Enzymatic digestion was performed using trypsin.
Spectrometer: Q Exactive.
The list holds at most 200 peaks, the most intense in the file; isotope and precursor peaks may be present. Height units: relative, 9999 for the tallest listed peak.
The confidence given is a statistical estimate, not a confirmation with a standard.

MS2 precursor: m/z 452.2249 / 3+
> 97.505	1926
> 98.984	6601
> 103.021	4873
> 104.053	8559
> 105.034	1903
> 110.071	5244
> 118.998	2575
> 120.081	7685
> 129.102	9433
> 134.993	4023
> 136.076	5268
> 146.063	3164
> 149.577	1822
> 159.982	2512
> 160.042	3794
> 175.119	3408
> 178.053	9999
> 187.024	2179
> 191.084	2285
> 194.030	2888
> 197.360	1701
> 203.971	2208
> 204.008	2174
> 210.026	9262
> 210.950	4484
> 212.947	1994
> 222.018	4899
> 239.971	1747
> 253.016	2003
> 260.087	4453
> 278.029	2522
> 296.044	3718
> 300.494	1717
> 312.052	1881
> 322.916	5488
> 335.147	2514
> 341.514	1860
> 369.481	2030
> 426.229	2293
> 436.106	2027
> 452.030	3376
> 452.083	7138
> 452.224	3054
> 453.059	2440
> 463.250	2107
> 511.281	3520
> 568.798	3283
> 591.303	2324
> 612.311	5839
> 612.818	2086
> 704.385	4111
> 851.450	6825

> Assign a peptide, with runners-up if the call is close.
MSDGLFLQKC[+57.0215]R (very high, 99%)

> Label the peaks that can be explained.
104.053 = immonium M | 120.081 = immonium F | 175.119 = y1 | 191.084 = a2 | 260.087 = int SDG | 335.147 = y2 | 426.229 = y6^2 | 452.224 = parent^3 | 463.250 = y3 | 511.281 = y8^2 | 568.798 = y9^2 | 591.303 = y4 | 612.311 = y10^2 | 612.818 = y10^2 iso1 | 704.385 = y5 | 851.450 = y6